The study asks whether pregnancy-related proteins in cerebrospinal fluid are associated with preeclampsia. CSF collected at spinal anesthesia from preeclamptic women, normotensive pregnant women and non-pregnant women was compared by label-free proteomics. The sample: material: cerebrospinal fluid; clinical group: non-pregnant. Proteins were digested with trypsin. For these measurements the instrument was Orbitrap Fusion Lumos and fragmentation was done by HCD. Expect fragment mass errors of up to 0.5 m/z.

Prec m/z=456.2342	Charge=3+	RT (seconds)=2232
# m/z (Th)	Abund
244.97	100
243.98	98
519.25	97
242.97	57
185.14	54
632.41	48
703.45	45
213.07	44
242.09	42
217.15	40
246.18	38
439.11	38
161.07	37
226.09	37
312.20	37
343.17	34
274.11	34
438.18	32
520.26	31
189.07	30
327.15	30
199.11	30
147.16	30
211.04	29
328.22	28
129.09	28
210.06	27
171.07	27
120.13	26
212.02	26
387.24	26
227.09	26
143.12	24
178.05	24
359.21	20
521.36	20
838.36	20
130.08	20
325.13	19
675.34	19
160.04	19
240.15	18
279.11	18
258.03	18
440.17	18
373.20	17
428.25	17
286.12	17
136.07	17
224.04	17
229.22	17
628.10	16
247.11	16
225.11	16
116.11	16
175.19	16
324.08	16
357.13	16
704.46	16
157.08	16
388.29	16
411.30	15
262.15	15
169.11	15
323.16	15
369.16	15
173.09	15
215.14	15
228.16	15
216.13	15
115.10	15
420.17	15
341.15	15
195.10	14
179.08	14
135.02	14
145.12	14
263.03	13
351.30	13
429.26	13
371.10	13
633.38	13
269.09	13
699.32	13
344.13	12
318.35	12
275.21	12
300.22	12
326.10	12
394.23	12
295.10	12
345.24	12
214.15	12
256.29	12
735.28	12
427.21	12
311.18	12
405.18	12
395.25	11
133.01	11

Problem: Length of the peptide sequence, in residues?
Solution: A total of 14 residues.

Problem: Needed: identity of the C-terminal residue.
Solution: It is lysine (K).

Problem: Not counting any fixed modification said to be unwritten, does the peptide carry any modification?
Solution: No modification to report.

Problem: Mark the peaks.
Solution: 129.09 = y1-H2O, 147.16 = y1, 161.07 = a2, 171.07 = b2-H2O, 189.07 = b2, 246.18 = y2, 359.21 = y3 or b8-H2O²⁺, 405.18 = b4, 438.18 = y9²⁺, 519.25 = y5, 520.26 = y5 isotope, 632.41 = y6, 633.38 = y6 isotope, 703.45 = y7, 704.46 = y7 isotope, 735.28 = b8

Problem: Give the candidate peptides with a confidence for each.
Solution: STSESTAALGCLVK, high

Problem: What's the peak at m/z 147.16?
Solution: The ion at m/z 147.16 is y1, corresponding to the last residue (K), charge 1+.

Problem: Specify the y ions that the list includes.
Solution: y1, y2, y5, y6, y7 and y9.